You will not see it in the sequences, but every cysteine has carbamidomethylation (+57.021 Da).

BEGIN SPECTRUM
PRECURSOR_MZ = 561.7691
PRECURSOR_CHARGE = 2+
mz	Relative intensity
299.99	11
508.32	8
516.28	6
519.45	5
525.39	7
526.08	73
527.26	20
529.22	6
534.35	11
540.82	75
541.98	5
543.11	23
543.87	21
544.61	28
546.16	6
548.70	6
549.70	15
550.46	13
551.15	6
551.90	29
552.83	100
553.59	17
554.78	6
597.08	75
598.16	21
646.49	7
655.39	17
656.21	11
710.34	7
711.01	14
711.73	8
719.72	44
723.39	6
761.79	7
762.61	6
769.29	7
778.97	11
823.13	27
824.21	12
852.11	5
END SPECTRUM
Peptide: VAEPAEPPPSE
Estimated probability: 90%
Theoretical neutral mass: 1121.5241 Da; Mass error: -0.4 ppm; Intensity explained: 46%; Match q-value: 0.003; Protein match: Uncharacterized protein (KP509_34G020300, A0A8T2QHW0); Organism: Ceratopteris richardii; Order not fixed by the main ion series: V1-E3, P4-A5, P7-E11
Peak labels:
mz,ion
526.08,y5
655.39,y6
823.13,y8
299.99,b3
597.08,b6
552.83,precursor-H2O^2
527.26,y5 iso1
598.16,b6 iso1
824.21,y8 iso1

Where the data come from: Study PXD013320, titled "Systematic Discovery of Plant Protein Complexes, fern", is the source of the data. Sample: Ceratopteris richardii. Sample conditions: run type: fraction series; material: frond extract; extract: native extract, size exclusion chromatography. Proteins were digested with trypsin. The data come from Orbitrap Fusion. Fragment masses are of low resolution, good to about 0.5 m/z.